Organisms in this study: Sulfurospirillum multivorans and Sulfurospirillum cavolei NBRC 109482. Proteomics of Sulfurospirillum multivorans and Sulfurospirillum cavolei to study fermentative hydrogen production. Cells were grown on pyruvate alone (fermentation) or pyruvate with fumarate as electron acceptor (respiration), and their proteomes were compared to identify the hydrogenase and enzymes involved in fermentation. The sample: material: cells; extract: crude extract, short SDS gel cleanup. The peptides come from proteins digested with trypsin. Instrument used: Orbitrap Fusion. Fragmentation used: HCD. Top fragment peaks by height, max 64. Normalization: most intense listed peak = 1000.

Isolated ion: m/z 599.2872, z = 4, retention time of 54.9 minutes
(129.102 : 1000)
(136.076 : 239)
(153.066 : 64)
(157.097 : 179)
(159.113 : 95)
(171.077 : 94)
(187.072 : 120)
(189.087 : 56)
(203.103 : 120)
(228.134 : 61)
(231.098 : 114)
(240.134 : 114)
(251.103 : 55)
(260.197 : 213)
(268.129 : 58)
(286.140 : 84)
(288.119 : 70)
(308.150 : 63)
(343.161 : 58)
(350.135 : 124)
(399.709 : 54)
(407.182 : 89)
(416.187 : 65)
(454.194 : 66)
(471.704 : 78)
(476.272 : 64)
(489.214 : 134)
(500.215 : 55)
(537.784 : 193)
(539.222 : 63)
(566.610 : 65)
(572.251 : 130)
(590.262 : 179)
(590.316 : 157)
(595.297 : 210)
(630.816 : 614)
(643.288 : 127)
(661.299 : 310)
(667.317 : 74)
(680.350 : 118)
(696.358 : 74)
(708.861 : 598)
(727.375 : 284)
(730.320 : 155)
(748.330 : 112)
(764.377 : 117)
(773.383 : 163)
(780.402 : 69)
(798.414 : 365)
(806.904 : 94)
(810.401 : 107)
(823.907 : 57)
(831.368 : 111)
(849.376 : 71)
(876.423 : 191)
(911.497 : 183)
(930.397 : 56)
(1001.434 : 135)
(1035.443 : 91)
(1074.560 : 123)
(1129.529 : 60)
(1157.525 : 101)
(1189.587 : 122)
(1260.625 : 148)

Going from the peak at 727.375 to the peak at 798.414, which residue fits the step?
The distance between the peaks is 71.039, which fits the residue mass of alanine (A), 71.037.

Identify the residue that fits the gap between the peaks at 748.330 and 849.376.
The match is threonine (T): gap 101.046, residue mass 101.048.

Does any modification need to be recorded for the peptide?
No modifications to list.

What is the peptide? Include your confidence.
GDKGMTASTEGVADYLAHNSEKL
Estimated confidence: very high, 99%

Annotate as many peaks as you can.
260.20 y2; 476.27 y4; 590.32 y5; 727.38 y6; 798.41 y7; 399.71 y7(2+); 911.50 y8; 1074.56 y9; 537.78 y9(2+); 1189.59 y10; 595.30 y10(2+); 1260.63 y11; 630.82 y11(2+); 680.35 y12(2+); 708.86 y13(2+); 773.38 y14(2+); 823.91 y15(2+); 489.21 b5; 590.26 b6; 661.30 b7; 748.33 b8; 849.38 b9; 1035.44 b11; 780.40 y7-H2O; 764.38 y14-H2O(2+); 171.08 b4-NH3(2+); 572.25 b6-H2O; 643.29 b7-H2O; 730.32 b8-H2O; 831.37 b9-H2O; 416.19 b9-H2O(2+); 129.10 int GV-CO; 157.10 int GV; 187.07 int EG; 189.09 int ST; 203.10 int TE-CO; 228.13 int GVA; 231.10 int TE; 268.13 int EGV-H2O; 286.14 int EGV; 288.12 int TEG; 343.16 int GVAD; 350.14 int ADY; 136.08 imm(Y)

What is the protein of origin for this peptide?
26 kDa antigen (SMUL_0301, A0AA86DX45, Sulfurospirillum multivorans), residues 176 to 198.

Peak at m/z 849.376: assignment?
The peak at m/z 849.376 belongs to b9, i.e. the first 9 residues (GDKGMTAST), charge 1+.

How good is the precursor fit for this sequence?
The deviation from the calculated m/z of 599.2865 is +1.2 ppm.